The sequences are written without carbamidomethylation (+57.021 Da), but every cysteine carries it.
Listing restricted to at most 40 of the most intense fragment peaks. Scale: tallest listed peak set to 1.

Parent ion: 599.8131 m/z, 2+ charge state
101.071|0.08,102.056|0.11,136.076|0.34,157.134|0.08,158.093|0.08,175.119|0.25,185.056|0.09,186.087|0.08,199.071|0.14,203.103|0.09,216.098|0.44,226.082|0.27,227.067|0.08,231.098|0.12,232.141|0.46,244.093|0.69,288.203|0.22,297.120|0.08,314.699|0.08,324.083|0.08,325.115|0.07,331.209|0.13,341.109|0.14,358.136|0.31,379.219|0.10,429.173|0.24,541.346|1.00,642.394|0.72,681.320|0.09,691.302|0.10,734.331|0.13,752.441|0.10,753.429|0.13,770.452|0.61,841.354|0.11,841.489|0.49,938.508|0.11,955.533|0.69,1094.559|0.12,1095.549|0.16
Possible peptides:
1. NENAQTPLVGR (99%)
Matched intensity: 77%
Backbone bonds with an ion: 8 of 10
Protein match: Lysophosphatidylcholine acyltransferase 2 (Lpcat2, Q8BYI6)
Location: 167-177
Order taken from the database: N1-E2, P7-L8
Peak assignments: 101.071 (immonium Q); 102.056 (immonium E); 158.093 (y1-NH3+); 175.119 (y1+); 186.087 (int NA); 216.098 (a2+); 226.082 (b2-H2O+); 227.067 (b2-NH3+); 232.141 (y2+); 244.093 (b2+); 331.209 (y3+); 341.109 (b3-NH3+); 358.136 (b3+); 429.173 (b4+); 541.346 (y5+); 642.394 (y6+); 752.441 (y7-H2O+); 753.429 (y7-NH3+); 770.452 (y7+); 841.489 (y8+); 938.508 (y9-NH3+); 955.533 (y9+)

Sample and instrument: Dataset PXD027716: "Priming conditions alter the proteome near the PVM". Taxon: Mus musculus. Recorded for this sample: strain: T. gondii ME49 expressing GFP and luciferase; material: bone marrow-derived dendritic cells; treatment: Toxoplasma gondii infection; time: 2 h post-infection. Digestion: trypsin. The instrument was Q Exactive HF, and the fragmentation method was HCD.